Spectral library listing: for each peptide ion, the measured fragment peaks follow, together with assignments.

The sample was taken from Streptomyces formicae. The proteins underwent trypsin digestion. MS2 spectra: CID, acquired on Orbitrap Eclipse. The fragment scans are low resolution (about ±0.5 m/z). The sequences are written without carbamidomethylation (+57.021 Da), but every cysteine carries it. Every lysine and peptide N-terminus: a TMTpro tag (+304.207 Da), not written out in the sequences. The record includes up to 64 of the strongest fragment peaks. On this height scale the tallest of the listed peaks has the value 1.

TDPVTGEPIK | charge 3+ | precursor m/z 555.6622
183.09 (rel. int. 0.033) / 187.08 (rel. int. 0.034) / 211.10 (rel. int. 0.020) / 260.13 (rel. int. 0.014) / 288.12 (rel. int. 0.142) / 330.69 (rel. int. 0.029) / 331.22 (rel. int. 1.000) <y3²⁺> / 331.73 (rel. int. 0.171) / 359.24 (rel. int. 0.021) / 395.74 (rel. int. 0.024) <y4²⁺> /
409.71 (rel. int. 0.126) <b5²⁺> / 410.19 (rel. int. 0.020) / 415.19 (rel. int. 0.021) / 424.28 (rel. int. 0.059) <y5²⁺> / 424.88 (rel. int. 0.013) / 429.22 (rel. int. 0.200) <b6-H2O²⁺> / 429.69 (rel. int. 0.048) / 438.27 (rel. int. 0.070) <b6²⁺> / 438.79 (rel. int. 0.014) / 450.34 (rel. int. 0.013) /
451.29 (rel. int. 0.288) <y1> / 452.30 (rel. int. 0.028) <y1 13C> / 465.75 (rel. int. 0.025) / 474.78 (rel. int. 0.102) <y6²⁺> / 475.32 (rel. int. 0.023) / 486.27 (rel. int. 0.018) / 488.75 (rel. int. 0.028) / 493.71 (rel. int. 0.043) / 502.30 (rel. int. 0.023) / 502.78 (rel. int. 0.484) <b7²⁺> /
503.32 (rel. int. 0.111) <b2-H2O> / 508.33 (rel. int. 0.020) / 520.50 (rel. int. 0.063) / 520.90 (rel. int. 0.034) / 521.34 (rel. int. 0.031) / 529.42 (rel. int. 0.046) / 534.64 (rel. int. 0.018) / 538.20 (rel. int. 0.017) / 543.51 (rel. int. 0.031) / 544.09 (rel. int. 0.027) /
546.32 (rel. int. 0.015) / 546.78 (rel. int. 0.021) / 564.42 (rel. int. 0.066) <y2> / 565.39 (rel. int. 0.013) <y2 13C> / 580.48 (rel. int. 0.013) / 593.77 (rel. int. 0.013) / 594.29 (rel. int. 0.017) / 607.85 (rel. int. 0.088) <b9²⁺> / 608.46 (rel. int. 0.018) / 660.52 (rel. int. 0.039) /
661.03 (rel. int. 0.016) / 661.43 (rel. int. 0.708) <y3> / 662.32 (rel. int. 0.166) <y3 13C> / 702.42 (rel. int. 0.027) / 717.43 (rel. int. 0.273) <b4> / 718.43 (rel. int. 0.072) <b4 13C> / 790.56 (rel. int. 0.014) / 818.45 (rel. int. 0.153) <b5> / 819.39 (rel. int. 0.031) <b5 13C> / 847.53 (rel. int. 0.014) <y5> /
875.47 (rel. int. 0.024) <b6> / 1004.15 (rel. int. 0.020) / 1004.53 (rel. int. 0.445) <b7> / 1005.50 (rel. int. 0.141) <b7 13C>
Confidence in the match: secure, 99%

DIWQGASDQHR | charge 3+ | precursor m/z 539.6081
159.01 (rel. int. 0.103) <imm(W)> / 187.03 (rel. int. 0.080) / 274.75 (rel. int. 0.148) / 312.20 (rel. int. 0.074) <y2> / 315.10 (rel. int. 0.096) / 321.61 (rel. int. 0.045) <y5²⁺> / 346.23 (rel. int. 0.061) / 357.11 (rel. int. 0.075) <y6²⁺> / 360.18 (rel. int. 0.456) <b3²⁺> / 360.67 (rel. int. 0.113) /
385.73 (rel. int. 0.217) <y7²⁺> / 386.24 (rel. int. 0.059) / 420.26 (rel. int. 0.235) <b1> / 424.20 (rel. int. 0.170) / 440.22 (rel. int. 0.072) <y3> / 440.69 (rel. int. 0.125) <y8-H2O²⁺> / 441.32 (rel. int. 0.236) / 444.17 (rel. int. 0.049) / 449.66 (rel. int. 0.125) <y8²⁺> / 450.23 (rel. int. 0.044) /
451.27 (rel. int. 0.059) / 452.72 (rel. int. 0.513) <b5²⁺> / 453.29 (rel. int. 0.109) / 482.42 (rel. int. 0.046) / 488.21 (rel. int. 0.062) <b6²⁺> / 503.33 (rel. int. 0.047) / 503.94 (rel. int. 0.153) / 504.63 (rel. int. 0.056) / 505.29 (rel. int. 0.077) <a2> / 506.41 (rel. int. 0.061) /
509.96 (rel. int. 0.044) / 510.54 (rel. int. 0.124) / 511.04 (rel. int. 0.138) / 518.34 (rel. int. 0.057) / 527.89 (rel. int. 0.155) / 528.38 (rel. int. 0.044) / 530.99 (rel. int. 0.065) / 532.29 (rel. int. 0.047) / 533.37 (rel. int. 0.837) <b2> / 534.01 (rel. int. 0.137) /
534.38 (rel. int. 0.068) / 548.36 (rel. int. 0.107) / 549.32 (rel. int. 0.053) / 555.22 (rel. int. 0.109) <y4> / 599.26 (rel. int. 0.073) <y10²⁺> / 642.35 (rel. int. 0.521) <y5> / 642.96 (rel. int. 0.145) / 643.39 (rel. int. 0.144) / 680.56 (rel. int. 0.254) / 681.23 (rel. int. 0.098) /
713.36 (rel. int. 0.167) <y6> / 718.44 (rel. int. 0.097) / 719.43 (rel. int. 0.473) <b3> / 720.43 (rel. int. 0.136) <b3 13C> / 721.81 (rel. int. 0.095) <b10²⁺> / 722.36 (rel. int. 0.045) / 770.38 (rel. int. 1.000) <y7> / 771.40 (rel. int. 0.239) <y7 13C> / 775.46 (rel. int. 0.048) / 847.51 (rel. int. 0.163) <b4> /
881.33 (rel. int. 0.088) / 898.43 (rel. int. 0.145) <y8> / 904.43 (rel. int. 0.054) <b5> / 975.54 (rel. int. 0.055) <b6>
Confidence in the match: secure, 99%

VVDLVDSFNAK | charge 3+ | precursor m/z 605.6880
366.18 (rel. int. 0.037) / 383.71 (rel. int. 0.036) / 388.32 (rel. int. 0.037) / 392.11 (rel. int. 0.040) / 415.77 (rel. int. 0.239) <b5²⁺> / 416.31 (rel. int. 0.049) / 427.25 (rel. int. 0.049) / 435.74 (rel. int. 0.044) <y5²⁺> / 450.35 (rel. int. 0.048) / 451.34 (rel. int. 0.926) <y1> /
452.31 (rel. int. 0.079) <y1 13C> / 464.10 (rel. int. 0.061) / 473.25 (rel. int. 0.096) <b6²⁺> / 484.67 (rel. int. 0.095) / 485.33 (rel. int. 0.045) <b2-H2O> / 492.29 (rel. int. 0.041) / 493.18 (rel. int. 0.040) / 502.77 (rel. int. 0.036) / 503.38 (rel. int. 0.035) <b2> / 507.75 (rel. int. 0.163) <b7-H2O²⁺> /
508.41 (rel. int. 0.053) / 516.89 (rel. int. 0.340) <b7²⁺> / 522.36 (rel. int. 0.411) <y2> / 523.36 (rel. int. 0.065) <y2 13C> / 534.16 (rel. int. 0.039) / 545.27 (rel. int. 0.034) / 552.30 (rel. int. 0.044) / 552.80 (rel. int. 0.043) / 553.34 (rel. int. 0.038) / 561.27 (rel. int. 0.038) /
567.73 (rel. int. 0.040) / 576.27 (rel. int. 0.041) / 580.75 (rel. int. 0.067) / 581.37 (rel. int. 0.652) <b8-H2O²⁺> / 581.93 (rel. int. 0.273) / 587.39 (rel. int. 0.039) / 588.19 (rel. int. 0.039) / 590.29 (rel. int. 0.127) <b8²⁺ or a3> / 590.84 (rel. int. 0.066) / 593.05 (rel. int. 0.036) /
593.54 (rel. int. 0.043) / 594.14 (rel. int. 0.297) / 618.35 (rel. int. 0.080) <b3> / 619.36 (rel. int. 0.166) <y3-NH3> / 636.39 (rel. int. 0.482) <y3> / 637.34 (rel. int. 0.120) <y3 13C> / 638.77 (rel. int. 0.041) / 647.36 (rel. int. 0.112) <b9²⁺> / 647.88 (rel. int. 0.071) / 673.83 (rel. int. 0.064) /
674.32 (rel. int. 0.059) / 682.86 (rel. int. 1.000) <b10²⁺> / 683.42 (rel. int. 0.564) / 731.54 (rel. int. 0.134) <b4> / 766.47 (rel. int. 0.106) <y4-NH3> / 767.48 (rel. int. 0.034) <y4-NH3 13C> / 830.54 (rel. int. 0.242) <b5> / 831.54 (rel. int. 0.062) <b5 13C> / 945.57 (rel. int. 0.129) <b6> / 968.44 (rel. int. 0.038) /
1014.54 (rel. int. 0.126) <b7-H2O> / 1015.61 (rel. int. 0.047) <b7-H2O 13C> / 1032.57 (rel. int. 0.074) <b7> / 1033.54 (rel. int. 0.038) <b7 13C>
Confidence in the match: secure, 99%

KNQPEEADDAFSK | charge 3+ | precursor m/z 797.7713
433.31 (rel. int. 0.156) <y1-H2O> / 451.32 (rel. int. 0.083) <y1> / 476.33 (rel. int. 0.057) / 490.33 (rel. int. 0.169) <b3²⁺> / 490.86 (rel. int. 0.094) / 504.37 (rel. int. 0.192) / 538.42 (rel. int. 0.219) <y2> / 539.37 (rel. int. 0.042) <y2 13C> / 589.32 (rel. int. 0.049) / 603.30 (rel. int. 0.076) <b5²⁺> /
603.92 (rel. int. 0.101) / 617.47 (rel. int. 0.453) / 667.88 (rel. int. 0.151) <b6²⁺> / 668.37 (rel. int. 0.112) / 685.41 (rel. int. 0.180) <y3> / 703.40 (rel. int. 0.100) <b7²⁺> / 703.95 (rel. int. 0.088) / 756.48 (rel. int. 0.233) <y4> / 757.47 (rel. int. 0.149) <y4 13C> / 760.86 (rel. int. 0.159) /
761.41 (rel. int. 0.256) <b8²⁺> / 761.98 (rel. int. 0.075) / 762.96 (rel. int. 0.103) / 763.39 (rel. int. 1.000) / 764.04 (rel. int. 0.051) / 767.13 (rel. int. 0.046) / 780.05 (rel. int. 0.127) / 780.57 (rel. int. 0.112) / 781.45 (rel. int. 0.053) / 786.47 (rel. int. 0.067) /
818.47 (rel. int. 0.208) <b9²⁺> / 819.07 (rel. int. 0.384) / 853.95 (rel. int. 0.144) <b10²⁺> / 854.46 (rel. int. 0.255) / 854.96 (rel. int. 0.089) / 871.52 (rel. int. 0.131) <y5> / 872.43 (rel. int. 0.088) <y5 13C> / 913.86 (rel. int. 0.062) / 927.44 (rel. int. 0.062) <b11²⁺> / 928.09 (rel. int. 0.272) /
962.48 (rel. int. 0.046) / 971.91 (rel. int. 0.056) / 979.63 (rel. int. 0.074) <b3> / 986.52 (rel. int. 0.056) <y6> / 1057.58 (rel. int. 0.085) <y7> / 1058.56 (rel. int. 0.083) / 1082.04 (rel. int. 0.109) / 1108.10 (rel. int. 0.048) / 1109.03 (rel. int. 0.081) / 1109.52 (rel. int. 0.116) /
1110.03 (rel. int. 0.051) / 1116.08 (rel. int. 0.118) / 1116.58 (rel. int. 0.329) / 1117.11 (rel. int. 0.233) / 1117.60 (rel. int. 0.294) / 1118.09 (rel. int. 0.687) / 1118.58 (rel. int. 0.585) / 1119.07 (rel. int. 0.241) / 1119.55 (rel. int. 0.223) / 1120.09 (rel. int. 0.079) /
1163.63 (rel. int. 0.044) / 1186.64 (rel. int. 0.052) <y8> / 1412.62 (rel. int. 0.065) <y10> / 1413.66 (rel. int. 0.108)
Confidence in the match: secure, 99%